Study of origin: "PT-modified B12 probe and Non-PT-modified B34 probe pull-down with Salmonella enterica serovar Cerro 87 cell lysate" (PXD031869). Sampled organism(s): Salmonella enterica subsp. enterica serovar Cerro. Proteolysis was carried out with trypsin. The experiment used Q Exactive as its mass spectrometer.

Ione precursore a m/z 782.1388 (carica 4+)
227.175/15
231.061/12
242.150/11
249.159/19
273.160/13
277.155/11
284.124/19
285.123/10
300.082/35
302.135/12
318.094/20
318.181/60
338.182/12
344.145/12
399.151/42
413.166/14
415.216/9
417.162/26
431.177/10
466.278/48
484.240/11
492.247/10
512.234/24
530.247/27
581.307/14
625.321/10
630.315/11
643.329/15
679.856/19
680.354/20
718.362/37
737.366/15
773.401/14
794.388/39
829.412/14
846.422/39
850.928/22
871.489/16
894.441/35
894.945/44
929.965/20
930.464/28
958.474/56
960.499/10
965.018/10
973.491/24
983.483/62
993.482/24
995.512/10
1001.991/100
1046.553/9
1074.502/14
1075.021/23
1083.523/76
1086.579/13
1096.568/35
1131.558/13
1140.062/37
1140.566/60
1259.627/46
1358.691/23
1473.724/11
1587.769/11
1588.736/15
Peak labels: 227.175 int(II), 231.061 int(DD), 249.159 int(LY-CO), 277.155 int(LY), 284.124 int(DSV-H2O), 300.082 int(DDS-H2O), 302.135 int(DSV), 318.094 int(DDS), 318.181 b3, 338.182 y2, 344.145 int(IDD), 415.216 int(DSVL), 417.162 int(DDSV), 431.177 int(IDDS), 466.278 y3, 492.247 y7++, 581.307 y4, 630.315 y9++, 679.856 y10++, 680.354 y10++ 13C, 718.362 y5, 737.366 y11++, 794.388 y12++, 829.412 b8-H2O, 846.422 y6, 850.928 y13++, 894.441 y14++, 894.945 y14++ 13C, 929.965 y15++, 930.464 y15++ 13C, 958.474 y16++, 960.499 b9, 983.483 y7, 993.482 y17-NH3++, 1001.991 y17++, 1083.523 y18++, 1096.568 y8, 1131.558 b21-H2O++, 1140.062 y19++, 1140.566 b21++, 1259.627 y9, 1358.691 y10, 1473.724 y11, 1587.769 y12
Candidate sequences:
- GFIIDDSVLYSGASLNDVYLHQHDKYR (99%)
PTMs: none | Theoretical neutral mass: 3124.5254 Da | Bonds covered: 19 of 26 | Neutral mass: 3124.526 Da